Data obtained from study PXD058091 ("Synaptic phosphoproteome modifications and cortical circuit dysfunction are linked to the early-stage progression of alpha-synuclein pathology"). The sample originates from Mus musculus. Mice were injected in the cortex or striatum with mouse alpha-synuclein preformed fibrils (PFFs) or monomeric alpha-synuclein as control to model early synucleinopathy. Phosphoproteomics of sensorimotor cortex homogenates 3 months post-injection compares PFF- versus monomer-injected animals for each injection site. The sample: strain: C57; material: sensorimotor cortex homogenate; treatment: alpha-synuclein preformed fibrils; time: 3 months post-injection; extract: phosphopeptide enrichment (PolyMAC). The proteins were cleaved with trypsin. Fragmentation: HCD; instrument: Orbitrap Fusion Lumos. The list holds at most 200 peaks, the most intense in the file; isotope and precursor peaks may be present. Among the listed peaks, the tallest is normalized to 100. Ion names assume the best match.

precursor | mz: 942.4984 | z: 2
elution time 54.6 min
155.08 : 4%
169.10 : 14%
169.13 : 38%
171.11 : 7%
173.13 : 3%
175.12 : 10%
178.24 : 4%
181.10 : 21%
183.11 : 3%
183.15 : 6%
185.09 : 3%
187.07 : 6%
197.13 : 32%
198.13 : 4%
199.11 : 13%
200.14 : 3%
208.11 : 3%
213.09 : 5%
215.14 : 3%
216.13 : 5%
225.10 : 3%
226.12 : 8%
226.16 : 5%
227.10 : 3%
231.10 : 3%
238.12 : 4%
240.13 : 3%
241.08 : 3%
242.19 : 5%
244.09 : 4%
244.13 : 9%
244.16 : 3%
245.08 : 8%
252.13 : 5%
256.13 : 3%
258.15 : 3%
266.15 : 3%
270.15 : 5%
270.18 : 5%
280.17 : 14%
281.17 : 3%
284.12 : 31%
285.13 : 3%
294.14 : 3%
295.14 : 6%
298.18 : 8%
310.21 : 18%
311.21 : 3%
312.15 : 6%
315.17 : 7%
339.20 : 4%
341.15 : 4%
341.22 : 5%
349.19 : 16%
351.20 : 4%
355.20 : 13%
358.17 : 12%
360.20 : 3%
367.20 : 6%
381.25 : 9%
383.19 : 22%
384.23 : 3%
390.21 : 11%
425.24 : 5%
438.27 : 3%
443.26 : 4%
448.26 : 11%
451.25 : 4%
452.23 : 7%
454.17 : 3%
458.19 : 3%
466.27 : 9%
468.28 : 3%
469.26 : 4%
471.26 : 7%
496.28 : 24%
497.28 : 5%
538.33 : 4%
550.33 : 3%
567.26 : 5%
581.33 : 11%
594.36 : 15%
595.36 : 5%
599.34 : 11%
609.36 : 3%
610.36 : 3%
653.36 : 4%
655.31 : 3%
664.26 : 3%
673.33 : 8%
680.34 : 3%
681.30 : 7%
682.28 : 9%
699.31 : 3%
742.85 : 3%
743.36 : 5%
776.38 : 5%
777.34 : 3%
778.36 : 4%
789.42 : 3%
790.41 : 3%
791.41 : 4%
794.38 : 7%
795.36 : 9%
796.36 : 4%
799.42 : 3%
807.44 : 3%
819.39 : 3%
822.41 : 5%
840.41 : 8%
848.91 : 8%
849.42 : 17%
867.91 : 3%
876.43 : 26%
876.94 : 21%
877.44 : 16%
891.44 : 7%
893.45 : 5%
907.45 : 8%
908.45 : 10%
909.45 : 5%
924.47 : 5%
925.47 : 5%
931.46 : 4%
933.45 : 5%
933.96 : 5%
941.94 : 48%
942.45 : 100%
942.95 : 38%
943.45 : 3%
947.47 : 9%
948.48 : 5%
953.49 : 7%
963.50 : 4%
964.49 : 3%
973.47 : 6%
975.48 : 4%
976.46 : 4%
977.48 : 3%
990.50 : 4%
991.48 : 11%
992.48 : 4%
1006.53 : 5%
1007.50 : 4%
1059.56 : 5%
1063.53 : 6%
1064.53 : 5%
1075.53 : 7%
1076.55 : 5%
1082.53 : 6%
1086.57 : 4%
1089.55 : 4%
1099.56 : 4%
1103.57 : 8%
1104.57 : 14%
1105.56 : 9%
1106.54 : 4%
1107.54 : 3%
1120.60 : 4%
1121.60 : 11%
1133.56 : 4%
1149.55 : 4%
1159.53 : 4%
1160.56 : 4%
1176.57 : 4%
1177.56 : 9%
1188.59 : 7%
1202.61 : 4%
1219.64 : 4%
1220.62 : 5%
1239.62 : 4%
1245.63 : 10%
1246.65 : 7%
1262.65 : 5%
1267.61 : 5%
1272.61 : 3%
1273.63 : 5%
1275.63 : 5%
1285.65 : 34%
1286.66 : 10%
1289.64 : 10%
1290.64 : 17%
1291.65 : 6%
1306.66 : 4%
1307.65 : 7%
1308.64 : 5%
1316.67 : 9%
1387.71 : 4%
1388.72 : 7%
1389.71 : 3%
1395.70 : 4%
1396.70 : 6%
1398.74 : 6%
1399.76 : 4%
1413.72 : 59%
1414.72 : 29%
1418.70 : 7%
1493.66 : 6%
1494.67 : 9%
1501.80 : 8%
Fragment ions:
y(1): 175.12
y(8): 947.47
y(9): 1075.53
y(10): 1188.59
y(11): 1245.63
y(12): 1316.67
y(13): 1413.72
b(2): 244.13
b(3): 358.17
b(4): 471.26
b(9)++: 469.26
b(15)++: 791.41
y(13)-H2O: 1395.70
y(13)-NH3: 1396.70
b(2)-H2O: 226.12
b(2)-NH3: 227.10
b(3)-NH3: 341.15
b(10)-H2O: 1006.53
b(10)-NH3: 1007.50
a(2): 216.13
a(4): 443.26
y(8) isotope: 948.48
y(13) isotope: 1414.72
Peptide: DKNIPAGLQSMNQALQR, 90%
Elemental formula: C78H134N26O26S
Error: +7.4 ppm
Bonds covered: 10 of 16
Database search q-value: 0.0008
Source protein: Rab-like protein 6 (Rabl6, Q5U3K5)
Location: 18-34
Organism: Mus musculus
Neutral mass: 1882.982 Da
Order taken from the database: D1-K2, S10-L15